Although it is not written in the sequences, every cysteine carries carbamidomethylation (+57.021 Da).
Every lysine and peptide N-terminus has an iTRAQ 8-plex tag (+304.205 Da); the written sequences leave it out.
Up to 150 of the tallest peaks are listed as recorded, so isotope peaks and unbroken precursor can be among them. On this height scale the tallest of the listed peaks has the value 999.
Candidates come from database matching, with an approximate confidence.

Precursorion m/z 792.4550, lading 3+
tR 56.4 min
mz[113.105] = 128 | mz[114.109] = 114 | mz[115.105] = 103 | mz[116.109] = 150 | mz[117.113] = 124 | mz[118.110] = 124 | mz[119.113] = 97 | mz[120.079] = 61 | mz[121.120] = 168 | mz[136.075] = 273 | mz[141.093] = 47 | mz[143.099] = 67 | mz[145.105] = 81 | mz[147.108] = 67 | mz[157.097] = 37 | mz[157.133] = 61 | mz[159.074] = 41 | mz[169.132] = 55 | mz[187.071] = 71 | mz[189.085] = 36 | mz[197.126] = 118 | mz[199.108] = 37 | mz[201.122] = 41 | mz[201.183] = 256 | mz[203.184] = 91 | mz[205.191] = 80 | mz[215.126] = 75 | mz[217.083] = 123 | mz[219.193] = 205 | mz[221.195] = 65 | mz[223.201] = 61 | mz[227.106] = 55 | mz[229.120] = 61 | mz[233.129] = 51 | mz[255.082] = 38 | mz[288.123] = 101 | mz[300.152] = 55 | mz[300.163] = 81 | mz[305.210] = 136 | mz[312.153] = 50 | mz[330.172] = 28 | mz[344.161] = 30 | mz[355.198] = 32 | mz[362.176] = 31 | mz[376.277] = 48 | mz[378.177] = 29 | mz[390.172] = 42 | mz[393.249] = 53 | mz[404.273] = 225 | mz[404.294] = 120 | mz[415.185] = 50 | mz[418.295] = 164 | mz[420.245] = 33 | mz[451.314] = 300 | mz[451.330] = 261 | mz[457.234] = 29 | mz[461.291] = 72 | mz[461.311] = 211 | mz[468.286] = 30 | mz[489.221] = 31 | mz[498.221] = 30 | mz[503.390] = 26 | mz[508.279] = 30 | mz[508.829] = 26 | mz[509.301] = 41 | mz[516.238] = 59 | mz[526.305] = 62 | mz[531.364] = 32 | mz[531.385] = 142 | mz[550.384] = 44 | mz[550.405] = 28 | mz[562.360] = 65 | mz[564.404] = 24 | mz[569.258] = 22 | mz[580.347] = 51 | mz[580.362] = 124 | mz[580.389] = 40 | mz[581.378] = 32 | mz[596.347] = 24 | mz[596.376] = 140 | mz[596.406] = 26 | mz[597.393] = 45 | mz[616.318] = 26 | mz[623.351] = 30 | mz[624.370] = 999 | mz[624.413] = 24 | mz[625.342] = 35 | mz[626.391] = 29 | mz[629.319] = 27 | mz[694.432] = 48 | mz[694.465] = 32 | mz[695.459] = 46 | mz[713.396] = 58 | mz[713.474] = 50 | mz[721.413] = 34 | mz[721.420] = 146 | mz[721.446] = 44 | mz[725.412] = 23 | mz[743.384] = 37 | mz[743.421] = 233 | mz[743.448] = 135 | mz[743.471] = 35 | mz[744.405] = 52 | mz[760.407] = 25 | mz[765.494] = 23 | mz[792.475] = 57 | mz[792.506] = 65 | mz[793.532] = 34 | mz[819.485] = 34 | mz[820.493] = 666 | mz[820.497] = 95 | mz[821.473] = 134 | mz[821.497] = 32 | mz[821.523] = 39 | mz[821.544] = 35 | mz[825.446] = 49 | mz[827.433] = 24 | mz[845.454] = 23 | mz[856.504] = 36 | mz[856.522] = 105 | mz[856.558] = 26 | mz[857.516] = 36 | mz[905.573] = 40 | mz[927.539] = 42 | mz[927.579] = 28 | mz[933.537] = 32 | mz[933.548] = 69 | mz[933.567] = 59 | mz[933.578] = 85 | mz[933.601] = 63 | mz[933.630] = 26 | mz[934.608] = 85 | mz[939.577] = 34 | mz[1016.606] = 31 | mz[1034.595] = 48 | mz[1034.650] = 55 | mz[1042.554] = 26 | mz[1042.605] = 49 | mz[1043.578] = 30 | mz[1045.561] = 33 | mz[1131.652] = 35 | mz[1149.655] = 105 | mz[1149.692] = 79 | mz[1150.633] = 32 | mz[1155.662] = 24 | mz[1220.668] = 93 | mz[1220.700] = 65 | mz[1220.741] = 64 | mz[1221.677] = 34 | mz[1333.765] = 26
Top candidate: VGYPVITDALDALYEK 0.99
Share of listed intensity explained: 49% | Backbone bonds with an ion: 15 of 15 | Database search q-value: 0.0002 | From protein: Dihydrolipoamide acetyltransferase component of pyruvate dehydrogenase complex (DS421_19g671500, A0A6B9VDK1) | Neutral mass: 2374.343 Da | Order not fixed by the main ion series: none
Assignments:
| m/z | ion |
|---|---|
| 113.105 | reporter ion |
| 114.109 | reporter ion |
| 115.105 | reporter ion |
| 116.109 | reporter ion |
| 117.113 | reporter ion |
| 118.110 | reporter ion |
| 119.113 | reporter ion |
| 121.120 | reporter ion |
| 136.075 | immonium Y |
| 159.074 | internal DA-28 |
| 169.132 | internal PV-28 |
| 187.071 | internal DA |
| 189.085 | internal TD-28 |
| 197.126 | internal PV |
| 217.083 | internal TD |
| 300.152 | internal DAL |
| 305.210 | intact tag |
| 376.277 | a1 |
| 404.273 | b1 |
| 420.245 | y4-17^2 |
| 451.314 | y1 |
| 461.311 | b2 |
| 562.360 | y2-18 |
| 580.362 | y2 |
| 596.376 | a3 |
| 624.370 | b3 |
| 721.420 | b4 |
| 725.412 | y3-18 |
| 743.421 | y3 |
| 820.493 | b5 |
| 821.497 | b5 M+1 |
| 856.504 | y4 |
| 905.573 | a6 |
| 927.539 | y5 |
| 933.567 | b6 |
| 1016.606 | b7-18 |
| 1034.595 | b7 |
| 1042.554 | y6 |
| 1131.652 | b8-18 |
| 1149.655 | b8 |
| 1155.662 | y7 |
| 1220.668 | b9 |
| 1221.677 | b9 M+1 |
| 1333.765 | b10 |

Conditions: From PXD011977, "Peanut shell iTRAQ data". The sample material stems from Arachis hypogaea. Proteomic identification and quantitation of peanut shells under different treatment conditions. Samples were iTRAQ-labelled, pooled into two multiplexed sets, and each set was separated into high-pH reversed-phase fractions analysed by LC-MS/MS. Sample details: run type: fraction series; material: shell; extract: high-pH reversed-phase peptide fraction; itraq channels: mixed treatment conditions. Digestion was done with trypsin. For these measurements the instrument was TripleTOF 5600.